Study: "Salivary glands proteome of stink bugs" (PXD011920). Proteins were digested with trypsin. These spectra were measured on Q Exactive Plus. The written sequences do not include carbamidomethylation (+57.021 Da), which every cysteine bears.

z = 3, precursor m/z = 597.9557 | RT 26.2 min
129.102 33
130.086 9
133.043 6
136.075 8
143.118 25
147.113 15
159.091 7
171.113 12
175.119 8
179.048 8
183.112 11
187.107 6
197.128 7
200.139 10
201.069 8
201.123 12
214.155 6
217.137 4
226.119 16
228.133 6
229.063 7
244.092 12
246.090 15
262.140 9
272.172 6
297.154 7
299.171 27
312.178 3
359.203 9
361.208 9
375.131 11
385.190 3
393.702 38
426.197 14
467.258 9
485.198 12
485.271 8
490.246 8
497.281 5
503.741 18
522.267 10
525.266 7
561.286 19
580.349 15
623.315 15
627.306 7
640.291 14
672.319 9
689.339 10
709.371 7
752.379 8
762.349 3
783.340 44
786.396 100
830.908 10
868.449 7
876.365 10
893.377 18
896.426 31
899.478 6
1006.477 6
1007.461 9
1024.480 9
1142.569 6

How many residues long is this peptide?
Residues: 15.

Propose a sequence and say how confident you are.
MNEFKDQLPQAEVDK
How sure: 0.99

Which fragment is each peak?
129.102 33 y1-H2O
130.086 9 y1-NH3
133.043 6 ?
136.075 8 ?
143.118 25 ?
147.113 15 y1
159.091 7 ?
171.113 12 ?
175.119 8 ?
179.048 8 ?
183.112 11 ?
187.107 6 ?
197.128 7 ?
200.139 10 ?
201.069 8 ?
201.123 12 ?
214.155 6 ?
217.137 4 ?
226.119 16 internal PQ
228.133 6 ?
229.063 7 b2-NH3
244.092 12 internal NE
246.090 15 b2
262.140 9 y2
272.172 6 ?
297.154 7 internal PQA
299.171 27 ?
312.178 3 ?
359.203 9 ?
361.208 9 y3
375.131 11 b3
385.190 3 y7-NH3++
393.702 38 y7++
426.197 14 internal PQAE
467.258 9 internal QLPQ
485.198 12 ?
485.271 8 internal KDQL
490.246 8 y4
497.281 5 ?
503.741 18 b8++
522.267 10 ?
525.266 7 internal PQAEV
561.286 19 y5
580.349 15 ?
623.315 15 ?
627.306 7 ?
640.291 14 internal PQAEVD
672.319 9 y6-NH3
689.339 10 y6
709.371 7 y12++
752.379 8 ?
762.349 3 ?
783.340 44 ?
786.396 100 y7
830.908 10 y14++
868.449 7 ?
876.365 10 b7-NH3
893.377 18 b7
896.426 31 precursor++
899.478 6 y8
1006.477 6 b8
1007.461 9 ?
1024.480 9 ?
1142.569 6 y10

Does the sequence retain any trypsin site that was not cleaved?
Yes: after K5 (1 in all).

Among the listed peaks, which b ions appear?
b2, b3, b7 and b8.

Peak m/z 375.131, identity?
m/z 375.131 is labelled b3, which refers to the first 3 residues (MNE), charge 1+.

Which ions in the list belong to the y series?
y1, y2, y3, y4, y5, y6, y7, y8, y10, y12 and y14.